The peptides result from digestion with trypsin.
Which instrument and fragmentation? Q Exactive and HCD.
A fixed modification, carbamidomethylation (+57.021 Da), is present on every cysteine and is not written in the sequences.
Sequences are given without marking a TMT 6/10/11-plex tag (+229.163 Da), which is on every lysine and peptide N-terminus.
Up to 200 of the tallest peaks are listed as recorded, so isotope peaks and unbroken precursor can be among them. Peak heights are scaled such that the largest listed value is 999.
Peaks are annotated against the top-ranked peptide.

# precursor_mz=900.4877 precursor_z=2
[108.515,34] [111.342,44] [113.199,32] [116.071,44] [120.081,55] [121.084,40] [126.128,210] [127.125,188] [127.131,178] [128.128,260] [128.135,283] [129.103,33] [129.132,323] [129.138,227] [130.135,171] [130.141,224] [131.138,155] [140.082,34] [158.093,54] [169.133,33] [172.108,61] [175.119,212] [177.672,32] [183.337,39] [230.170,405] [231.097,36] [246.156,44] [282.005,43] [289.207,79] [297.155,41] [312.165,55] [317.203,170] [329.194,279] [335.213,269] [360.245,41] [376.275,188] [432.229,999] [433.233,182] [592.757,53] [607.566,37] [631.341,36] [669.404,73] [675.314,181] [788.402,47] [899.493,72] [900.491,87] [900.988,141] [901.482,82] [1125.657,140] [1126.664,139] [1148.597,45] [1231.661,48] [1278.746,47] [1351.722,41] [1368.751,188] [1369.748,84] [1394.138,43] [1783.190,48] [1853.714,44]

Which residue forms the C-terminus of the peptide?
R (arginine).

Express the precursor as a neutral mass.
1798.961 Da = 2 × (m/z − 1.00728).

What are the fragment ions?
126.13 reporter ion, 127.13 reporter ion, 127.13 reporter ion, 128.13 reporter ion, 128.14 reporter ion, 129.13 reporter ion, 129.14 reporter ion, 130.14 reporter ion, 130.14 reporter ion, 131.14 reporter ion, 158.09 y1-NH3, 175.12 y1, 230.17 cleaved tag, 231.10 internal TE, 289.21 a1, 312.17 y3-NH3, 317.20 b1, 329.19 y3, 432.23 b2, 433.23 b2 M+1, 669.40 y6, 675.31 b4, 788.40 b5, 900.49 p^2+, 900.99 p^2+ M+1, 901.48 p^2+ M+2, 1125.66 y10, 1126.66 y10 M+1, 1351.72 y12-NH3, 1368.75 y12, 1369.75 y12 M+1

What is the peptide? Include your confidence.
SN[Deamidated]QDLITENLLPGR (confidence 99%)

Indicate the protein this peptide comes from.
Ryanodine receptor 1 (Ryr1, E9PZQ0), residues 617 to 630.

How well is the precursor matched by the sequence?
Computed m/z 900.4887, giving -1.1 ppm error.

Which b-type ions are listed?
b1, b2, b4 and b5.

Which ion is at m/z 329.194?
At m/z 329.194 the ion is y3, which denotes the last 3 residues (PGR), charge 1+.